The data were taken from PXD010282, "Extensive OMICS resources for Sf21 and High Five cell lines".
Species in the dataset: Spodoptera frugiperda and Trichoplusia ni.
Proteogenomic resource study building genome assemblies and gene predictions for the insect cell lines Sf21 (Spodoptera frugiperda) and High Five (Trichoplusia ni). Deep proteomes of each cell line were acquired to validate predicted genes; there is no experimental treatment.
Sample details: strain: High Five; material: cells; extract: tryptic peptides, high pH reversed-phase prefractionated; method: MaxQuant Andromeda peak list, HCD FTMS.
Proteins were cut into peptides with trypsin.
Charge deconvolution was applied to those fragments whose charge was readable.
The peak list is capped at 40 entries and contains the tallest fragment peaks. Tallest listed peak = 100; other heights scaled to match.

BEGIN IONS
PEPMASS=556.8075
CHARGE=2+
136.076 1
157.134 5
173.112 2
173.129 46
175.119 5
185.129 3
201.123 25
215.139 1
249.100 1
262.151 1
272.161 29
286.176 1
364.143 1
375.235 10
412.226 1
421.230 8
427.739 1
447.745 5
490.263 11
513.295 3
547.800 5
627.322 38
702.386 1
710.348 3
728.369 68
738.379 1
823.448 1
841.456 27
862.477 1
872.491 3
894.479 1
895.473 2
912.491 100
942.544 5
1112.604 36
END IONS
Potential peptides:
#1 SIALTHDLSR	high, 99%
Modified residues: none; Chemical formula: C47H81N15O16; Calculated mass: 1111.5986 Da; Mass error: +1.7 ppm; Matched intensity: 95%; Cleavages seen: 9 of 9; Neutral mass: 1111.600 Da
Fragment matches:
- y1, 175.119
- y2, 262.151
- y3, 375.235
- y4, 490.263
- y5, 627.322
- y6, 728.369
- y7, 841.456
- y7²⁺, 421.230
- y8, 912.491
- y9²⁺, 513.295
- b2, 201.123
- b3, 272.161
- b7, 738.379
- y7-H2O, 823.448
- y7-H2O²⁺, 412.226
- y8-H2O, 894.479
- y8-H2O²⁺, 447.745
- a2, 173.129
- precursor-H2O²⁺, 547.800
- precursor, 1112.604
- int IA-CO, 157.134
- int IA, 185.129
- int LT, 215.139
- int ALT, 286.176